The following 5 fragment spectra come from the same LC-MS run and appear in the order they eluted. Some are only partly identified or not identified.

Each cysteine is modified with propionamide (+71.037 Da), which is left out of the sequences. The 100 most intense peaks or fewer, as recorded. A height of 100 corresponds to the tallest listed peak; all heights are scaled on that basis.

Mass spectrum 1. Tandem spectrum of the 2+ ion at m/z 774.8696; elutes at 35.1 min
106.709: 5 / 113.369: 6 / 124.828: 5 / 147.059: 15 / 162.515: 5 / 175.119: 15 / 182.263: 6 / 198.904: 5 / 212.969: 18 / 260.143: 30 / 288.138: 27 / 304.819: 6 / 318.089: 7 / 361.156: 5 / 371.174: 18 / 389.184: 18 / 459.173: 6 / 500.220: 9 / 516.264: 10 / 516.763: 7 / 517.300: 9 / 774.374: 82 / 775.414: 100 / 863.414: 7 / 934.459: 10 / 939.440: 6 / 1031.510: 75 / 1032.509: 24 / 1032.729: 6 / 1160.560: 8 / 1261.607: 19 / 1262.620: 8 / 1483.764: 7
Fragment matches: y1+ +R at 175.12; y5+ at 517.30; y9+ at 863.41; y10+ +A at 934.46; y11+ +P at 1031.51; y11++ at 516.26; y12+ +E at 1160.56; y13+ +T at 1261.61; b2+ +CL at 288.14; b3+ +T at 389.18; b3-H2O+ at 371.17; b4-H2O+ at 500.22; a1+ at 147.06; a2+ at 260.14; y11++ iso1 at 516.76; y11+ iso1 at 1032.51; y13+ iso1 at 1262.62
Peptide: CLTEPASGSDAASIR (confidence 0.99)

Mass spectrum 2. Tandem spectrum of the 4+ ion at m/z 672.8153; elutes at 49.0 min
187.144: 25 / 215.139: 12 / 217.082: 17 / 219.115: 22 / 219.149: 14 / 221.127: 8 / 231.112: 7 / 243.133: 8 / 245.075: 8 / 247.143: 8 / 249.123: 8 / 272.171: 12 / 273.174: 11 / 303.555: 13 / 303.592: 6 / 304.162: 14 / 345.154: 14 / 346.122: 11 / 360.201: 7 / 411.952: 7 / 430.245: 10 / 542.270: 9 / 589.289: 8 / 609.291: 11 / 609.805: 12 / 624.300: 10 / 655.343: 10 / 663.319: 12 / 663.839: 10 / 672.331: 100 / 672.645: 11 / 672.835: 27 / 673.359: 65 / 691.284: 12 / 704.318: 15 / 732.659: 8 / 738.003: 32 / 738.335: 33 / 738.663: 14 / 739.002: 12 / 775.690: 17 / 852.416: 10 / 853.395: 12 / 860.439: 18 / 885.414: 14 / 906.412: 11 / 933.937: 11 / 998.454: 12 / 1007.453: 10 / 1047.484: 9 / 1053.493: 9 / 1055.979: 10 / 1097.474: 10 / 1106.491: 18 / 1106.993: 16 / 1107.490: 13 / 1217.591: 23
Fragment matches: y2+ +ER at 304.16; y5+ +EEE at 691.28; y7+ +SK at 906.41; y8+ +T at 1007.45; y10+ +PL at 1217.59; y10++ at 609.29; y14++ at 852.42; y15++ +Y at 933.94; y16++ +E at 998.45; y17++ +D at 1055.98; y17+++ at 704.32; y18++ +T at 1106.49; y18+++ at 738.00; y19+++ +I at 775.69; y18-H2O++ at 1097.47; b4-H2O+ at 345.15; int(TDE) at 346.12; y18+++ iso1 at 738.34; y18+++ iso2 at 738.66; y18+++ iso3 at 739.00; y18++ iso1 at 1106.99; y18++ iso2 at 1107.49
Peptide: GGFTITDEYDDKQPLTSKEEEER via the M+1 peak (confidence 0.99)

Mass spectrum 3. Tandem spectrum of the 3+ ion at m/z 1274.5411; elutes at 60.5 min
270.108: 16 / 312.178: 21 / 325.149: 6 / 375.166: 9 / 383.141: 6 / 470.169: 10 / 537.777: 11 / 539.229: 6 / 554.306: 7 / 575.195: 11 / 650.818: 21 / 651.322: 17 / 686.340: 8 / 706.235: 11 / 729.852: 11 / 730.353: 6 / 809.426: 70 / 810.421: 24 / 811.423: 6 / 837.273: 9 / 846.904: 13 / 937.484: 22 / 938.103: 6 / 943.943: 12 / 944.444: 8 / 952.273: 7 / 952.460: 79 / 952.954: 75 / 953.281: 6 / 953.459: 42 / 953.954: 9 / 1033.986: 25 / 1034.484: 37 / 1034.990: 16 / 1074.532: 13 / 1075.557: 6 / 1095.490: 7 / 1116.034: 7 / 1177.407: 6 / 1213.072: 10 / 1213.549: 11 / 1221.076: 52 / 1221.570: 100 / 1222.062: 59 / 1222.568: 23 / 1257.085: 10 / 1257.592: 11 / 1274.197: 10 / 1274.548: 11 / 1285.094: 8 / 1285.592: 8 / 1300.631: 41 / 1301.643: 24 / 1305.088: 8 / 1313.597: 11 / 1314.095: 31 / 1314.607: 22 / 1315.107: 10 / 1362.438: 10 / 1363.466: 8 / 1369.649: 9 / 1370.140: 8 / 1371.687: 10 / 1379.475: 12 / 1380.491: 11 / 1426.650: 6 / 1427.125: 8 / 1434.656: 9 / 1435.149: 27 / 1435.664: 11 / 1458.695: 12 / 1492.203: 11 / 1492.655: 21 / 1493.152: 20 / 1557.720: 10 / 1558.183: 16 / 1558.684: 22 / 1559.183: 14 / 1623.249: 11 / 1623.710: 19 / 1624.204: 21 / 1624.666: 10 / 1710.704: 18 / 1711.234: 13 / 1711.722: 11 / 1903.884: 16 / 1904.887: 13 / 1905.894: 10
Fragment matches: y2+ +HR at 312.18; y4+ +LE at 554.31; y7+ +PSA at 809.43; y8+ +Q at 937.48; y9+ +H at 1074.53; y9++ at 537.78; y11+ +PE at 1300.63; y11++ at 650.82; y12+ +A at 1371.69; y12++ at 686.34; y13+ +S at 1458.70; y13++ at 729.85; y15++ +SF at 846.90; y17+ +PN at 1903.88; y17++ at 952.46; y18++ +Y at 1033.99; y21++ +PN(+0.98)Y at 1221.57; y22++ +A at 1257.09; y24++ +GG at 1314.10; y26++ +NQ at 1435.15; y27++ +D at 1492.66; y28++ +M at 1558.18; y29++ +M at 1623.71; y30++ +C at 1710.70; b3+ +DGP at 270.11; b5+ +MC at 575.20; b6+ +M at 706.24; b7+ +M at 837.27; b13+ at 1379.48; y17-NH3++ at 943.94; y24-H2O++ at 1305.09; y26-NH3++ at 1426.65; b4-H2O+ at 383.14; b13-NH3+ at 1362.44; parent+++ at 1274.20; int(YPN) at 375.17; y11++ iso1 at 651.32; y13++ iso1 at 730.35; y17-NH3++ iso1 at 944.44; y17++ iso1 at 952.95; y17++ iso2 at 953.46; y17++ iso3 at 953.95; y18++ iso1 at 1034.48; y18++ iso2 at 1034.99; y21++ iso1 at 1222.06; y21++ iso2 at 1222.57; y22++ iso1 at 1257.59; y11+ iso1 at 1301.64; y24++ iso1 at 1314.61; y24++ iso2 at 1315.11; y27++ iso1 at 1493.15; y28++ iso1 at 1558.68; y28++ iso2 at 1559.18; y29++ iso1 at 1624.20; y17+ iso1 at 1904.89; y17+ iso2 at 1905.89
Peptide: DGPMCMMDNQGGAPN(+0.98)YYPNSFSAPEHQPSALEHR via the M+1 peak (confidence 0.75); else DGPMCMMDN(+0.98)QGGAPNYYPNSFSAPEHQPSALEHR via the M+1 peak (confidence 0.10)

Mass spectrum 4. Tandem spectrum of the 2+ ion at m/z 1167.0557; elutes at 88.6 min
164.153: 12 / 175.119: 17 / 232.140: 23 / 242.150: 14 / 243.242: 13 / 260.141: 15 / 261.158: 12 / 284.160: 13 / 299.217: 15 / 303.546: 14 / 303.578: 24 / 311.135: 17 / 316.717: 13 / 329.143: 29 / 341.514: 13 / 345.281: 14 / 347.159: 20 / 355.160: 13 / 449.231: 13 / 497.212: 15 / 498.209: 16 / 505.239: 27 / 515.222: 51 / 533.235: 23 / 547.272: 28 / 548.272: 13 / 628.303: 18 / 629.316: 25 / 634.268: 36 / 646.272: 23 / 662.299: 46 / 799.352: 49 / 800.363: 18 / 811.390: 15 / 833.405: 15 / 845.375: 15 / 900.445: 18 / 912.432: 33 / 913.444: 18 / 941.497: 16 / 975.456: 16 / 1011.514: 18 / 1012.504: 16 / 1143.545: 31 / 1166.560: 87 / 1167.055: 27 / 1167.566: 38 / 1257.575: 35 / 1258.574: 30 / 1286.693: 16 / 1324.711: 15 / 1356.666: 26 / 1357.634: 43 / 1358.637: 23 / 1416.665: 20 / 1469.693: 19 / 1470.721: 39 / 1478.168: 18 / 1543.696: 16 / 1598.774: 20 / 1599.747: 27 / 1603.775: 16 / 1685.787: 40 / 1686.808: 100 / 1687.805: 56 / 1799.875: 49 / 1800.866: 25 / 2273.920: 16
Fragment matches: y5+ at 547.27; y6+ +D at 662.30; y7+ +H at 799.35; y8+ +L at 912.43; y9+ +V at 1011.51; y11+ +DM at 1257.58; y12+ +V at 1356.67; y14+ +EI at 1598.77; y15+ +S at 1685.79; b4+ at 347.16; b5+ +W at 533.24; b4-H2O+ at 329.14; b5-H2O+ at 515.22; b6-H2O+ at 628.30; a5+ at 505.24; y5+ iso1 at 548.27; y7+ iso1 at 800.36; y8+ iso1 at 913.44; y11+ iso1 at 1258.57
Peptide: SGTTWISEIVDMVLHDGDVEK via the M+2 peak (confidence 0.90)

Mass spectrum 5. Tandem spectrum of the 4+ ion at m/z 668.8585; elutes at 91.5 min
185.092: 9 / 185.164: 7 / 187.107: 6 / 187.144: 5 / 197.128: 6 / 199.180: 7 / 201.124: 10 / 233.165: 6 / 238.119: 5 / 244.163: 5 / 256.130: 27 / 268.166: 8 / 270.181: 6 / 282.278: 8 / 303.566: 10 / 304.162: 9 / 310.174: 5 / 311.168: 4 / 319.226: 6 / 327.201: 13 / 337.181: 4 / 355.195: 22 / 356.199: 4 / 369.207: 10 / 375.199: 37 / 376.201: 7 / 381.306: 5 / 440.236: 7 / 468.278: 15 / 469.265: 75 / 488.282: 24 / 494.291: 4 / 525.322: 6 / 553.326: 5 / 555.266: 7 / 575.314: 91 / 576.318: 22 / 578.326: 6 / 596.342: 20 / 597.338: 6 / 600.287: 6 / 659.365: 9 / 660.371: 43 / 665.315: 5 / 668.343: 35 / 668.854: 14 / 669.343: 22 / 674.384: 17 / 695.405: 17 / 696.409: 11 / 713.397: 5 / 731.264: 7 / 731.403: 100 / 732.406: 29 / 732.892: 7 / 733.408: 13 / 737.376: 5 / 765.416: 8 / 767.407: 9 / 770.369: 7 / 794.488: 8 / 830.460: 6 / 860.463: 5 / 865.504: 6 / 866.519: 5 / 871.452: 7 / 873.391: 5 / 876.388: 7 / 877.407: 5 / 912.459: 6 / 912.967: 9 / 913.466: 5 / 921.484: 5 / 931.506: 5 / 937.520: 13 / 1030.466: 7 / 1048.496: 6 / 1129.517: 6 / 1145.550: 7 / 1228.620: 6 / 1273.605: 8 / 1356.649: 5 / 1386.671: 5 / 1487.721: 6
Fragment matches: y2+ +ER at 304.16; y3+ +A at 375.20; y4+ +L at 488.28; y5+ +S at 575.31; y6+ +V at 674.38; y7+ +G at 731.40; y8+ +V at 830.46; y9+ +T at 931.51; b2+ +SP at 185.09; b3+ +A at 256.13; b4+ +V at 355.20; b5+ +L at 468.28; b7+ +GA at 596.34; b8+ +V at 695.41; b9+ +V at 794.49; b10+ +A at 865.50; b14++ at 659.37; b15++ +F at 732.89; b18++ +FET at 921.48; y7-H2O+ at 713.40; y13-H2O++ at 737.38; b3-H2O+ at 238.12; b4-H2O+ at 337.18; b7-H2O+ at 578.33; b18-H2O++ at 912.46; a4+ at 327.20; int(SV) at 187.11; int(TV) at 201.12; int(PAV) at 268.17; int(VLG) at 270.18; b4+ iso1 at 356.20; y3+ iso1 at 376.20; y5+ iso1 at 576.32; b8+ iso1 at 696.41; y7+ iso1 at 732.41; y7+ iso2 at 733.41; b18-H2O++ iso1 at 912.97; b18-H2O++ iso2 at 913.47
Peptide: SPAVLGAVVASVEHFFETVGVSLAER via the M+1 peak (confidence 0.99)

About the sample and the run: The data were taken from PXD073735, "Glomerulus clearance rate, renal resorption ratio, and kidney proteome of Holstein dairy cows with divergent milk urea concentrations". Sample from Bos taurus. Sample conditions: strain: German Holstein; material: kidney cortex and medulla; medium: total mixed ration, 15% crude protein. Cleavage enzyme: trypsin. Instrument = Q Exactive HF.